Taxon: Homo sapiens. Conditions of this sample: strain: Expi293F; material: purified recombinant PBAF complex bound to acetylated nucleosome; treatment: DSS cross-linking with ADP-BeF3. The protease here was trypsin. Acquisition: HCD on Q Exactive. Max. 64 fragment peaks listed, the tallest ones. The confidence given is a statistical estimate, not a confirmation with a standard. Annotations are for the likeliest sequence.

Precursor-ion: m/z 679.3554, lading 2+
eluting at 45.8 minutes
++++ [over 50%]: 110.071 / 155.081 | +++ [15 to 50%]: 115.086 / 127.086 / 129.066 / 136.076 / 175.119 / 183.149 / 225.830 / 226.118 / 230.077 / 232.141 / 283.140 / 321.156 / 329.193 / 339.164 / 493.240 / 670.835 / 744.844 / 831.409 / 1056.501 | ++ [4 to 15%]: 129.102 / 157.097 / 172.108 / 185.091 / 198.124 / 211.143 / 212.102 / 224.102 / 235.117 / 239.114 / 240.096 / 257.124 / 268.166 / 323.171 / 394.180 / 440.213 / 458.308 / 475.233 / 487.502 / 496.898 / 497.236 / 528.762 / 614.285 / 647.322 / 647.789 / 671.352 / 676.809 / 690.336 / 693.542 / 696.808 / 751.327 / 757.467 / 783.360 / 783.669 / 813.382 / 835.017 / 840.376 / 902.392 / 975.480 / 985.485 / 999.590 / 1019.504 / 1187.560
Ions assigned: 175.119 y1 +R; 232.141 y2 +G; 458.308 y4 +LL; 757.467 y6 +NK(cam); 999.590 y8 +EL; 230.077 b2 +ND
Likeliest peptide: NDEELNK(cam)LLGR
Conf.: 40%
Not ruled out: -